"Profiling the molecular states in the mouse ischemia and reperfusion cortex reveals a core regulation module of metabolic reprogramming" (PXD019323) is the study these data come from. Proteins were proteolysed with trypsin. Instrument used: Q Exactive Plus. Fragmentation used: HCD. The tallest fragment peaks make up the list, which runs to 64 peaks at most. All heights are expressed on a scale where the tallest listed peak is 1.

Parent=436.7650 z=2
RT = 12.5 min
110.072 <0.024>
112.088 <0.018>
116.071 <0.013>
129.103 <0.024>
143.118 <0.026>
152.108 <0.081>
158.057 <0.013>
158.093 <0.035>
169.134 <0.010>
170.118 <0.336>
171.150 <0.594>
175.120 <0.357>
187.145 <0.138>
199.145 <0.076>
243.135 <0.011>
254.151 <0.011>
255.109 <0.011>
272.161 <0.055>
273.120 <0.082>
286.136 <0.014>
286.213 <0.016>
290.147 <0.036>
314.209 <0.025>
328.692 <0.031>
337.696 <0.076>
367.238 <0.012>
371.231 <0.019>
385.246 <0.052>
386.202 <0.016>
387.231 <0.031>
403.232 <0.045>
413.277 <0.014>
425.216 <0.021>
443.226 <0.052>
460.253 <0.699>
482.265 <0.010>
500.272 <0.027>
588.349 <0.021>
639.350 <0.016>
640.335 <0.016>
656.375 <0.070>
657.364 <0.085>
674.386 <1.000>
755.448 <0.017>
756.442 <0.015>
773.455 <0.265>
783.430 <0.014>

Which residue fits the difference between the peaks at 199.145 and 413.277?
Gap of 214.132 observed, consistent with residue mass 214.132 for lysine (K) with hydroxyisobutyrylation.

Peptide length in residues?
Number of residues: 7.

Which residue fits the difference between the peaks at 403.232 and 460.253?
Gap 57.021: glycine (G), residue mass 57.021.

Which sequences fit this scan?
1) VVK(+86.04)GLDR | strong, 90%

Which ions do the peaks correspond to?
175.120 is y1, 290.147 is y2, 403.232 is y3, 460.253 is y4, 674.386 is y5, 337.696 is y5^2+, 773.455 is y6, 387.231 is y6^2+, 199.145 is b2, 413.277 is b3, 158.093 is y1-NH3, 273.120 is y2-NH3, 386.202 is y3-NH3, 443.226 is y4-NH3, 656.375 is y5-H2O, 657.364 is y5-NH3, 328.692 is y5-H2O^2+, 755.448 is y6-H2O, 171.150 is a2, 272.161 is internal K(+86.04)G, 286.213 is internal VK(+86.04)-CO, 314.209 is internal VK(+86.04), 371.231 is internal VK(+86.04)G, 385.246 is internal K(+86.04)GL, 500.272 is internal K(+86.04)GLD, 112.088 is imm(R-NH3)

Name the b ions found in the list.
b2 and b3.